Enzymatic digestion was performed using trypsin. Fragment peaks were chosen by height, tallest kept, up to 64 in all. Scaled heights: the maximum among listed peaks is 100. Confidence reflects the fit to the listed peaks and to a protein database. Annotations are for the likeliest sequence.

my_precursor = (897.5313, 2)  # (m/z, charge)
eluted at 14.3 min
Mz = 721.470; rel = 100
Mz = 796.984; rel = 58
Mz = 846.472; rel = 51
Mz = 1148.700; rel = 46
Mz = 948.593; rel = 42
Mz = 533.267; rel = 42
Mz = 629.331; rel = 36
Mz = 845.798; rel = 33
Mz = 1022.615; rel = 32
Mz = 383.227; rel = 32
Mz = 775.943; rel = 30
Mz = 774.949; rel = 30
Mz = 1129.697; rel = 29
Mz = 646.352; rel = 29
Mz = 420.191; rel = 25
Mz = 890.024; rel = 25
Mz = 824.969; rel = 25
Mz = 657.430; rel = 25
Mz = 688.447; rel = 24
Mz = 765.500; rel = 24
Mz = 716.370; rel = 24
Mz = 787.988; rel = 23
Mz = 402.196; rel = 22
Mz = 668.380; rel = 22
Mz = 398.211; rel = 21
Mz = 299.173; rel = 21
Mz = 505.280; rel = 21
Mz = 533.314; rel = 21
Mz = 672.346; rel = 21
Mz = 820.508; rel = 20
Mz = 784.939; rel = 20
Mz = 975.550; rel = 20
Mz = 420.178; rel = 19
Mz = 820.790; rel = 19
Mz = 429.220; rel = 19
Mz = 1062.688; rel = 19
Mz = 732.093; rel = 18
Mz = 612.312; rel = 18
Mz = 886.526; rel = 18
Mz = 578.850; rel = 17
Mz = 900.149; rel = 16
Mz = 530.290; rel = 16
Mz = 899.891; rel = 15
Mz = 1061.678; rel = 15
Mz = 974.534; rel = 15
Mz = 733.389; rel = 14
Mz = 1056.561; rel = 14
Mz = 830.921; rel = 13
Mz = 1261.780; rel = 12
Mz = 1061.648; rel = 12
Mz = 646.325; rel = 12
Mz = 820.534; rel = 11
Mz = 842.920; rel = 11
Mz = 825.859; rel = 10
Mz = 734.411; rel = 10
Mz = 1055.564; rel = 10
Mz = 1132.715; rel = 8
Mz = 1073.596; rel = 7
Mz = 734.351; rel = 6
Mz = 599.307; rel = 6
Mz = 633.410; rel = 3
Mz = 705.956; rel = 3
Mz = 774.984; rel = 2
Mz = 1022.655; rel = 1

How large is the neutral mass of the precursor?
1793.048 Da, the result of (m/z minus 1.00728) times 2.

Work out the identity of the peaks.
721.470 y6, 820.534 y7 +V, 948.593 y8 +Q, 1061.678 y9 +L, 1148.700 y10 +S, 1261.780 y11 +L, 796.984 y14^2 +FAL, 420.191 b4, 533.267 b5 +L, 646.352 b6 +L, 733.389 b7 +S, 846.472 b8 +L, 974.534 b9 +Q, 1073.596 b10 +V, 774.949 b14^2, 787.988 y14-18^2, 629.331 b6-17, 716.370 b7-17, 1056.561 b10-17, 1062.688 y9 iso1

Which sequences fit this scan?
NSFALLSLQVPLKHVK, confident, 99%